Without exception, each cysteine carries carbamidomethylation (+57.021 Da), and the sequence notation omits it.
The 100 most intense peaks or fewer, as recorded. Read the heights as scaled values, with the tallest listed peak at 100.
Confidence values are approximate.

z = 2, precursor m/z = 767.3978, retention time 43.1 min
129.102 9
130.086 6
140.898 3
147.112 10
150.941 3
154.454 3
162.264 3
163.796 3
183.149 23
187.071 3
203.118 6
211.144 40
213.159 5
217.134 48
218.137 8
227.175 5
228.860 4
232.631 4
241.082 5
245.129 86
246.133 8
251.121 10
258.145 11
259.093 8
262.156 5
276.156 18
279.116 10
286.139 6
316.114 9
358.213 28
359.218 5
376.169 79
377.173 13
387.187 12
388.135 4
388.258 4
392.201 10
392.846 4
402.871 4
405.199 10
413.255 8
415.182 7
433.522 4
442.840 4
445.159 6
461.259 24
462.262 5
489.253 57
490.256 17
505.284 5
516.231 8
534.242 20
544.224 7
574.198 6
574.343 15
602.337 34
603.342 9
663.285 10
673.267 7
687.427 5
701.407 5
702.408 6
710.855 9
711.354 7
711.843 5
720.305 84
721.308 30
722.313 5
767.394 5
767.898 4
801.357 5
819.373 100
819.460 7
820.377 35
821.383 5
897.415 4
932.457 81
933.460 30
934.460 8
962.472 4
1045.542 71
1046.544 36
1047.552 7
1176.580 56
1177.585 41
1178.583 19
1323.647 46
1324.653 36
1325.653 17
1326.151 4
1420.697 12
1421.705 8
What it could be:
1) IPFMLIVGEEEEK (99%)
Modifications: none | Calculated mass: 1532.7796 Da | Error: +0.9 ppm | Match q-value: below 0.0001 | From protein: Threonine--tRNA ligase (thrS, A5FP01) | Protein positions: 595-607 | Order not shown by the fragments: none
Identified fragments: y1+ = 147.112; y2+ = 276.156; y3+ = 405.199; y4+ = 534.242; y5+ = 663.285; y6+ = 720.305; y7+ = 819.373; y8+ = 932.457; y9+ = 1045.542; y10+ = 1176.580; y11+ = 1323.647; y12+ = 1420.697; y12++ = 710.855; b2+ = 211.144; b3+ = 358.213; b4+ = 489.253; b5+ = 602.337; y1-H2O+ = 129.102; y1-NH3+ = 130.086; y2-H2O+ = 258.145; y3-H2O+ = 387.187; y4-H2O+ = 516.231; y7-H2O+ = 801.357; a2+ = 183.149; a4+ = 461.259; a5+ = 574.343; parent++ = 767.394; internal-GE = 187.071; internal-IV = 213.159; internal-PF-CO = 217.134; internal-LI = 227.175; internal-EE-H2O = 241.082; internal-PF = 245.129; internal-FM-CO = 251.121; internal-EE = 259.093; internal-FM = 279.116; internal-VGE = 286.139; internal-GEE = 316.114; internal-PFM = 376.169; internal-EEE = 388.135; internal-FML = 392.201; internal-VGEE = 415.182; internal-GEEE = 445.159; internal-FMLI = 505.284; internal-PFMLIV = 701.407; internal-PF-CO iso1 = 218.137; internal-PF iso1 = 246.133; b3+ iso1 = 359.218; internal-PFM iso1 = 377.173; a4+ iso1 = 462.262; b4+ iso1 = 490.256; b5+ iso1 = 603.342; y12++ iso1 = 711.354; y6+ iso1 = 721.308; y6+ iso2 = 722.313; parent++ iso1 = 767.898; y7+ iso1 = 820.377; y7+ iso2 = 821.383; y8+ iso1 = 933.460; y8+ iso2 = 934.460; y9+ iso1 = 1046.544; y9+ iso2 = 1047.552; y10+ iso1 = 1177.585; y10+ iso2 = 1178.583; y11+ iso1 = 1324.653; y11+ iso2 = 1325.653; y12+ iso1 = 1421.705

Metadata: Species of origin: Flavobacterium johnsoniae UW101. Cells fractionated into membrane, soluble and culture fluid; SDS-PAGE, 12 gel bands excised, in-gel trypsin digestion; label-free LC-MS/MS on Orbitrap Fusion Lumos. Sample conditions: strain: UW101; extract: SDS-PAGE gel bands, trypsin digest. The peptides come from proteins digested with trypsin. The instrument was Orbitrap Fusion Lumos.